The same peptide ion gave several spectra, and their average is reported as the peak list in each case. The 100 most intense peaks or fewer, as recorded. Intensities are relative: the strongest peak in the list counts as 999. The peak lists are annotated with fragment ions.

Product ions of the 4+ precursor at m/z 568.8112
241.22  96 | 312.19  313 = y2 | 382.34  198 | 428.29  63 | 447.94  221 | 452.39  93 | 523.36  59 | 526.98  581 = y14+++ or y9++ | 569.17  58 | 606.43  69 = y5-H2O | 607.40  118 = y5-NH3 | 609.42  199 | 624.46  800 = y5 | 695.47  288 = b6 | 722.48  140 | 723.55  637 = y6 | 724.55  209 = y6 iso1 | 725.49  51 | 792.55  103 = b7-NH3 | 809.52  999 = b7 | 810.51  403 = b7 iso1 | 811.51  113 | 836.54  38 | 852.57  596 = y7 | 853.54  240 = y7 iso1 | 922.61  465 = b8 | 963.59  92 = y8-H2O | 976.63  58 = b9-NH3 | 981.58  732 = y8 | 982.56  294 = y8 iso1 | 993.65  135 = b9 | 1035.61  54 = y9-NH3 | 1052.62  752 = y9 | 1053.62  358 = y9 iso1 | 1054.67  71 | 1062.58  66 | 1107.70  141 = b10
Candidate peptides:
#1 SILHMLNLANLAEEVQIAHR | near certain, 99%
Modifications: none; Formula: C99H166N30O29S; Monoisotopic mass: 2271.2158 Da; Explained intensity: 85%; Bonds covered: 11 of 19; Protein: Phosphoenolpyruvate carboxylase 1 (PEP1, P04711); Position in protein: 101-120; Organism: Zea mays

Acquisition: Biological source: Zea mays. The fragments were produced by HCD. Fragment m/z values are accurate only to about 0.5.